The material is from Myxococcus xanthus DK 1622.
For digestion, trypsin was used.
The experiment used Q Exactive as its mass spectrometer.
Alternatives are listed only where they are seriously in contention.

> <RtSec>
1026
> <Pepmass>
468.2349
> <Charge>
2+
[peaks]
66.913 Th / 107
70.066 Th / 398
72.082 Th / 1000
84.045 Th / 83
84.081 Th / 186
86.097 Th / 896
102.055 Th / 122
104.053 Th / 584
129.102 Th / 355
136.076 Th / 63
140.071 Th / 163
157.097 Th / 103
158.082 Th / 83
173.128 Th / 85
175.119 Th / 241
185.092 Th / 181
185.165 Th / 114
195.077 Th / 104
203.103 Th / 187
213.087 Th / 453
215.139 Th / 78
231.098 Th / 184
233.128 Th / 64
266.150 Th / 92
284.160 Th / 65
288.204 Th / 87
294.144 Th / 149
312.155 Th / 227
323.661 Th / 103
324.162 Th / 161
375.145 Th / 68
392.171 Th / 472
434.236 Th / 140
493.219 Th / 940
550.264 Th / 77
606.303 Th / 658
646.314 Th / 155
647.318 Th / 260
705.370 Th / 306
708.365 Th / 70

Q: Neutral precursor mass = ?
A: Taking the proton mass 1.00728 off the m/z and then multiplying by 2 gives 934.455 Da.

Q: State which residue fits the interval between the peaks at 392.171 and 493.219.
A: A gap of 101.048 fits threonine (T), residue mass 101.048.

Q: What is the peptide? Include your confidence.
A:
- ETVLTGC[Carbamidomethyl]R: 99%

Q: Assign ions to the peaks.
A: 175.119 = y1, 392.171 = y3, 493.219 = y4, 606.303 = y5, 705.370 = y6, 231.098 = b2, 375.145 = y3-NH3, 213.087 = b2-H2O, 312.155 = b3-H2O, 102.055 = a1, 203.103 = a2, 215.139 = internal LT, 72.082 = Imm-V, 84.045 = Imm-E-H2O, 86.097 = Imm-L/I